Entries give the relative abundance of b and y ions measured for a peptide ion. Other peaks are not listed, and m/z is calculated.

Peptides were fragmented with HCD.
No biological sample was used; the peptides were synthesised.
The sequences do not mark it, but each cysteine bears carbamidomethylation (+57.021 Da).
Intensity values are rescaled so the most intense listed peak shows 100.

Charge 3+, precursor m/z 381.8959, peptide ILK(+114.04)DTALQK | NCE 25
147.113 72 y1
194.631 8 y3 2+
227.175 48 b2
230.150 7 y4 2+
235.160 16 b3 2+
275.171 38 y2
388.255 94 y3
459.256 50 y7 2+
459.293 51 y4
515.798 100 y8 2+
560.340 40 y5
675.367 86 y6
756.425 18 b6
917.505 10 y7

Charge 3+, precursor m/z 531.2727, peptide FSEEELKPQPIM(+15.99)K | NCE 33
147.113 19 y1
235.108 39 b2
294.148 38 y2
364.150 5 b3
365.202 15 y6 2+
407.232 4 y3
429.249 16 y7 2+
485.791 7 y8 2+
493.193 3 b4
504.285 60 y4
550.313 10 y9 2+
614.834 34 y10 2+
622.235 2 b5
632.344 3 y5
679.355 35 y11 2+
722.871 67 y12 2+
729.396 100 y6
857.491 21 y7
970.575 11 y8
1099.618 5 y9
1228.661 3 y10
1298.663 2 b11

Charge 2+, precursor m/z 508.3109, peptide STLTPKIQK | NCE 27
147.113 20 y1
189.087 38 b2
275.171 7 y2
302.171 12 b3
307.205 5 y5 2+
357.729 12 y6 2+
388.255 5 y3
403.219 24 b4
414.271 33 y7 2+
464.795 20 y8 2+
516.350 3 y4
613.403 100 y5
714.451 71 y6
741.451 8 b7
827.535 59 y7
869.509 16 b8

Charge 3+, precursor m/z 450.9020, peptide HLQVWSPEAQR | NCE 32
175.119 20 y1
251.150 38 b2
300.659 52 y5 2+
303.178 5 y2
332.682 5 b5 2+
344.175 5 y6 2+
374.215 38 y3
376.198 2 b6 2+
379.209 30 b3
478.277 49 b4
503.257 39 y4
600.310 100 y5
664.357 8 b5
687.342 31 y6
751.389 6 b6
873.421 2 y7

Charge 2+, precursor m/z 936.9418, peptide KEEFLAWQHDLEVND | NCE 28
248.088 24 y2
258.145 6 b2
347.156 11 y3
387.187 9 b3
476.199 5 y4
534.256 7 b4
585.291 3 b9 2+
589.283 3 y5
642.804 25 b10 2+
647.340 19 b5
699.346 22 b11 2+
718.377 20 b6
763.867 100 b12 2+
813.402 61 b13 2+
841.369 17 y7
870.423 33 b14 2+
904.456 16 b7
969.427 6 y8
1032.515 10 b8
1155.506 11 y9
1169.574 6 b9
1226.544 11 y10
1284.601 4 b10
1339.628 2 y11
1397.685 4 b11
1526.727 2 b12

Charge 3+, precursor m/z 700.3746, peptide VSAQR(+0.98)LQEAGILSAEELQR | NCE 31
175.119 13 y1
187.108 3 b2
303.178 5 y2
386.203 2 b4
392.719 2 b7 2+
416.262 9 y3
457.241 9 b8 2+
492.759 5 b9 2+
521.270 11 b10 2+
543.289 6 b5
545.304 17 y4
577.812 3 b11 2+
674.347 30 y5
745.384 43 y6
784.431 6 b7
832.416 100 y7
913.474 7 b8
945.500 68 y8
984.511 3 b9
1041.532 36 b10
1058.584 6 y9
1115.605 12 y10
1154.616 10 b11
1186.643 3 y11

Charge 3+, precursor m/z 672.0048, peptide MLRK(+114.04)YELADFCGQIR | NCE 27
175.119 11 y1
201.120 3 b3 2+
245.132 4 b2
288.203 5 y2
317.160 9 y5 2+
390.695 16 y6 2+
401.233 3 b3
403.721 4 b5 2+
416.262 5 y3
448.208 2 y7 2+
468.242 29 b6 2+
473.283 50 y4
483.727 3 y8 2+
524.784 34 b7 2+
560.303 21 b8 2+
617.816 23 b9 2+
633.314 75 y5
643.371 6 b4
691.350 16 b10 2+
771.366 4 b11 2+
780.382 60 y6
806.434 9 b5
885.441 8 y13 2+
895.409 100 y7
935.477 33 b6
941.983 5 y14 2+
966.446 69 y8
1048.561 20 b7
1079.530 19 y9
1119.598 11 b8
1208.573 4 y10
1234.625 13 b9
1381.693 3 b10

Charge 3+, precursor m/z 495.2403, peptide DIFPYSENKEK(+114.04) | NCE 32
229.118 74 b2
261.156 25 y1
376.187 5 b3
381.193 2 y5 2+
390.198 9 y2
473.239 2 b4
506.241 5 y7 2+
518.293 18 y3
554.767 100 y8 2+
628.301 38 y9 2+
632.336 26 y4
761.379 15 y5
848.411 92 y6
1011.474 53 y7
1108.527 6 y8

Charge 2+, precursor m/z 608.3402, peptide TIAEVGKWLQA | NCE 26
215.139 65 b2
218.114 16 y2
286.176 25 b3
331.198 2 y3
415.219 21 b4
443.245 2 b8 2+
499.787 4 b9 2+
514.287 8 b5
517.277 3 y4
563.816 4 b10 2+
645.372 4 y5
702.393 43 y6
801.462 31 y7
885.483 13 b8
930.504 20 y8
998.567 21 b9
1001.541 100 y9